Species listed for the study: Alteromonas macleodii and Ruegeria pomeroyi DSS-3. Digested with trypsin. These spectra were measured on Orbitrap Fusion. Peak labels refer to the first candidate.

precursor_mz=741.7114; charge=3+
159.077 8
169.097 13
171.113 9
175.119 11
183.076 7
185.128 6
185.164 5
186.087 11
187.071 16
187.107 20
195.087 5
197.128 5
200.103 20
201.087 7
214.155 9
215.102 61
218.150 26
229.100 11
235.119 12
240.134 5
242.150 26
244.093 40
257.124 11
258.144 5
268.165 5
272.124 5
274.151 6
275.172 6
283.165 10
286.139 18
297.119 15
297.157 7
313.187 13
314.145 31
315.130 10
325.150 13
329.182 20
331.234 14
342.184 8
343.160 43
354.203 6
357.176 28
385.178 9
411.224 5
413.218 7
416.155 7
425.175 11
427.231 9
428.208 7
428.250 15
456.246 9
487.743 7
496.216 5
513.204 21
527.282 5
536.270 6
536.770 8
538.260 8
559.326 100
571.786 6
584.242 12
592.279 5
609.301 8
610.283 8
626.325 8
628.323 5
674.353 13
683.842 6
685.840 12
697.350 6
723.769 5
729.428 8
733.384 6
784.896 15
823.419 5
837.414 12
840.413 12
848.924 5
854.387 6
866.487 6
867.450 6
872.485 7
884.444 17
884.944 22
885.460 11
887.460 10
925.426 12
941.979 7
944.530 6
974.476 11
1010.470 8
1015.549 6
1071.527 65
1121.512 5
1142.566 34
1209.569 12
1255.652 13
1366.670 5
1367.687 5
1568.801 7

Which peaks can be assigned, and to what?
159.077 = internal DA-CO; 169.097 = internal AP; 171.113 = internal GI; 185.128 = internal IA; 186.087 = internal QG; 187.071 = internal DA; 187.107 = a2; 200.103 = internal AQ; 214.155 = internal QI-CO; 215.102 = b2; 218.150 = y2; 229.100 = internal PM; 235.119 = internal PH; 242.150 = internal QI; 244.093 = internal DAG; 257.124 = internal QQ; 258.144 = a3; 286.139 = b3; 313.187 = internal IAQ; 314.145 = internal QGQ; 325.150 = b4-H2O; 331.234 = y3; 342.184 = internal PML; 343.160 = b4; 357.176 = internal DAGI; 413.218 = internal PMLA; 416.155 = internal HYD; 427.231 = internal GQQI; 428.250 = a5; 456.246 = b5; 487.743 = y8++; 527.282 = b6; 536.270 = y9++; 559.326 = y5; 571.786 = y10++; 628.323 = y11++; 674.353 = y6; 683.842 = y12-NH3++; 784.896 = y14++; 837.414 = y7; 840.413 = b9; 848.924 = y15++; 884.444 = y16++; 884.944 = y16++ M+1; 974.476 = y8; 1071.527 = y9; 1142.566 = y10; 1255.652 = y11; 1366.670 = y12-NH3; 1568.801 = y14

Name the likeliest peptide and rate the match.
- VDAGIAQGQQIAPHYDPMLAK - 0.99

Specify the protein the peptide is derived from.
Acetyl-CoA carboxylase, biotin carboxylase, putative (SPO0579, Q5LVW6, Ruegeria pomeroyi), residues 370 to 390.

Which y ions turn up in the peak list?
y2, y3, y5, y6, y7, y8, y9, y10, y11, y14, y15 and y16.